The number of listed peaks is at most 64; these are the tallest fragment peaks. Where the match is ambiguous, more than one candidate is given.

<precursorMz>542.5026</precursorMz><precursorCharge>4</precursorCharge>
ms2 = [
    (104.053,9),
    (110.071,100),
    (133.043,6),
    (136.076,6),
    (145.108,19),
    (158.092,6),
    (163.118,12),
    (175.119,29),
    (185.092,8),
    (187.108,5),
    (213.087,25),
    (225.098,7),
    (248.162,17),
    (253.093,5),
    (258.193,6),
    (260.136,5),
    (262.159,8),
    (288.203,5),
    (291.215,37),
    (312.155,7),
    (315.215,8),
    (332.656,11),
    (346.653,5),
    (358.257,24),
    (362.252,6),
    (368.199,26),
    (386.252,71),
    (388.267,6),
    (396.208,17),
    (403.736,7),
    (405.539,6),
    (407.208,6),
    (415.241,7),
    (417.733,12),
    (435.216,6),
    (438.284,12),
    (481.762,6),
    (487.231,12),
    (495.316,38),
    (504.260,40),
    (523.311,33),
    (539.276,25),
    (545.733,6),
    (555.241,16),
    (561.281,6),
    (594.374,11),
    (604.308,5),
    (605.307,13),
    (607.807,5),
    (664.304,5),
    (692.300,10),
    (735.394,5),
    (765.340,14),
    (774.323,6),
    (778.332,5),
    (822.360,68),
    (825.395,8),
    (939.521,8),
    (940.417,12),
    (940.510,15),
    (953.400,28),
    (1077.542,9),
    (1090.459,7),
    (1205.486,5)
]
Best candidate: [iTRAQ4plex]-LGAHPDVQDHMGC[Carbamidomethyl]TPTMR (0.99)
Formula: C86[13C]3H143N28[15N]O28S3 | Intensity explained: 75% | Bonds covered: 16 of 17 | From protein: Ankyrin repeat and EF-hand domain-containing protein 1 (Ankef1, Q9D2J7) | Position in protein: 70-87 | Organism: Mus musculus | Measured neutral mass: 2165.981 Da | Order taken from the database: T16-M17
Ions assigned: 104.053 is immonium M, 110.071 is immonium H, 133.043 is immonium C(cam), 145.108 is whole tag, 158.092 is y1-NH3, 175.119 is y1, 185.092 is int(PD-CO), 213.087 is int(PD), 225.098 is int(DH-CO), 253.093 is int(DH), 258.193 is b1, 262.159 is b4++, 312.155 is int(PDV), 315.215 is b2, 358.257 is a3, 368.199 is b6++, 386.252 is b3, 405.539 is b10+++, 407.208 is y3, 417.733 is b7++, 481.762 is b8++, 487.231 is y4-NH3, 495.316 is a4, 504.260 is y4, 523.311 is b4, 539.276 is b9++, 545.733 is y9++, 555.241 is int(PDVQD), 605.307 is y5, 607.807 is b10++, 692.300 is int(PDVQDH), 735.394 is b6, 765.340 is y6, 774.323 is y13++, 822.360 is y7, 953.400 is y8, 1077.542 is b9, 1090.459 is y9, 1205.486 is y10

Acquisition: Species of origin: Mus musculus. Cmtm4 knockout mice made by CRISPR-Cas9 show male infertility. Sperm proteins from pooled knockout and wild-type mice were compared by iTRAQ-labelled quantitative proteomics. Sample conditions: material: sperm; itraq mix: Cmtm4 knockout and wild type. The enzyme used for digestion was trypsin. Measurements were performed with Q Exactive as the instrument.